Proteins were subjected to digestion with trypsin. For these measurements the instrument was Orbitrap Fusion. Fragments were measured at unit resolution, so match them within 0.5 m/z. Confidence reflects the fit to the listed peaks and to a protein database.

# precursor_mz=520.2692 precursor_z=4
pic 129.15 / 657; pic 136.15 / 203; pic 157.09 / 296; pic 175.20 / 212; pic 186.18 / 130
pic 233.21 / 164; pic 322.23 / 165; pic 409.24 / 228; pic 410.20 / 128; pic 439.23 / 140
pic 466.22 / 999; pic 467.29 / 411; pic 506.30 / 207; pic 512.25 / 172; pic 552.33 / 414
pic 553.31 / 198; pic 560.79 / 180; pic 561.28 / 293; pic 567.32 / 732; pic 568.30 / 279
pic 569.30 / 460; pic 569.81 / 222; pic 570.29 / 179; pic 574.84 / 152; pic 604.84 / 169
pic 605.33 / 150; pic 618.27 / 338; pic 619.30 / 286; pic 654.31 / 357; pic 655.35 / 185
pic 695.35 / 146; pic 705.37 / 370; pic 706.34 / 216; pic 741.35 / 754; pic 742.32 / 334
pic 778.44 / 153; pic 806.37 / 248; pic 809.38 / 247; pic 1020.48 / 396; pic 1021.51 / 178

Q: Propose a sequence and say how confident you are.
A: KYFIKDEVNVTSSTGSFR - 99%

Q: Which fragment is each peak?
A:
- 175.20: y1
- 322.23: y2
- 409.24: y3
- 466.22: y4
- 567.32: y5
- 654.31: y6
- 741.35: y7
- 439.23: b3
- 552.33: b4
- 512.25: b8^2
- 569.30: b9^2
- 157.09: y1-H2O
- 778.44: b6-NH3
- 560.79: b9-NH3^2 or b9-H2O^2
- 136.15: immonium Y
- 467.29: y4+i
- 553.31: b4+i
- 568.30: y5+i
- 655.35: y6+i
- 742.32: y7+i

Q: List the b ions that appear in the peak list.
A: b3, b4, b8 and b9.

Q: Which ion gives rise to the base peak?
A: The peak at m/z 466.22 is assigned to y4, which represents the last 4 residues (GSFR), charge 1+.

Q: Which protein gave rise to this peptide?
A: Carbohydrate-selective porin OprB (Tery_4466, Q10WC1), residues 330 to 347.